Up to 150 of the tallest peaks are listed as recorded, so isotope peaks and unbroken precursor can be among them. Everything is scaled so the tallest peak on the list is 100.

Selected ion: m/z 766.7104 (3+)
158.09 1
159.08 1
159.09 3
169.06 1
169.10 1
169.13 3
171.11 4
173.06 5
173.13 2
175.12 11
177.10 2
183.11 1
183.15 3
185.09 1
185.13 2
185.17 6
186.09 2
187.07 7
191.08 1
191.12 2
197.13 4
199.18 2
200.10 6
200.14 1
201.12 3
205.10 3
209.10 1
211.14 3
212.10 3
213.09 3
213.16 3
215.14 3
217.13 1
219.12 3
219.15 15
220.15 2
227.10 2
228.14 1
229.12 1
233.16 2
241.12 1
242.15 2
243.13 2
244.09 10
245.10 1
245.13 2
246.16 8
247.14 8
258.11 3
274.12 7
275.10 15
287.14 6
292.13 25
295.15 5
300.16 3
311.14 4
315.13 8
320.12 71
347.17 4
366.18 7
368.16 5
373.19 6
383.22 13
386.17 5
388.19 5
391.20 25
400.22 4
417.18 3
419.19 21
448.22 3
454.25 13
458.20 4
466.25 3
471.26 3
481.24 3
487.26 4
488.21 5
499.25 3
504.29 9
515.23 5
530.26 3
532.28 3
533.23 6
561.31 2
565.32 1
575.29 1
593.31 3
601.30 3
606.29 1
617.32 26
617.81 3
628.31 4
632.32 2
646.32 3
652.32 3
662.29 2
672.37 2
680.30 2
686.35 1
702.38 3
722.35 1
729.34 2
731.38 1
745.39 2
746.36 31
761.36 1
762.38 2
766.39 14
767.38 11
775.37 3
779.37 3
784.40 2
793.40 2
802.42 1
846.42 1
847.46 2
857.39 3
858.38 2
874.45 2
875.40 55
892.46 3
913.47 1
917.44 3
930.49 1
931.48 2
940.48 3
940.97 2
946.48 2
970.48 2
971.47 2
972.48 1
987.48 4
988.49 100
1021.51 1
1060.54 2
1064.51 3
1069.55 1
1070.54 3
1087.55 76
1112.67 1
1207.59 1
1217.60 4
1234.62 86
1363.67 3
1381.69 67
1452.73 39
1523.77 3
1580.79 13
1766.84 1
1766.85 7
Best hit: N[Deamidated]GFVLGEGAAFFVLEEYAHAR
Probability correct: 0.98
Next best: n/a
Modifications: deamidation on N1 | Elemental formula: C107H152N26O31 | Precursor error: -1.0 ppm | Intensity explained: 76% | Backbone bonds with an ion: 18 of 20 | Taxon: Streptomyces rimosus | Measured neutral mass: 2297.109 Da | Order taken from the database: N1-G2, G6-E7
Labelled peaks: y1-NH3 at 158.09, int. GE-CO at 159.08, int. GE-H2O at 169.06, int. LG at 171.11, b2 at 173.06, y1 at 175.12, int. GF-CO at 177.10, int. VL-CO at 185.17, int. GE at 187.07, int. GAA at 200.10, int. GF at 205.10, int. AH at 209.10, int. VL at 213.16, int. LE-CO at 215.14, y4-NH3 2+ at 219.12, int. FV-CO at 219.15, int. FV-CO 13C at 220.15, int. LE at 243.13, int. GEG at 244.09, int. GEG 13C at 245.10, y2 at 246.16, int. FV at 247.14, int. EGA at 258.11, a3 at 292.13, int. FF at 295.15, int. LGE at 300.16, int. GEGA at 315.13, b3 at 320.12, int. GAAF at 347.17, int. AFF at 366.18, y3 at 383.22, a4 at 391.20, b4 at 419.19, y4 at 454.25, a5 at 504.29, b5 at 532.28, y5 at 617.32, y6 at 746.36, y7-H2O at 857.39, y7-NH3 at 858.38, y7 at 875.40, b10 at 917.44, y17 2+ at 940.48, y8-H2O at 970.48, y8-NH3 at 971.47, y8 at 988.49, b11 at 1064.51, y9-H2O at 1069.55, y9-NH3 at 1070.54, y9 at 1087.55, y10-NH3 at 1217.60, y10 at 1234.62, y11 at 1381.69, y12 at 1452.73, y13 at 1523.77, y14 at 1580.79, y16 at 1766.85

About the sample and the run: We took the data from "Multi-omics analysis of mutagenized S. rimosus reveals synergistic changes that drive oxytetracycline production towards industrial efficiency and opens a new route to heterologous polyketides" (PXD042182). Taxon: Streptomyces rimosus subsp. rimosus. Proteins were proteolysed with trypsin. Which instrument? Q Exactive HF. Peaks come from MaxQuant's processed lists, in which most multiply charged fragments are given as 1+.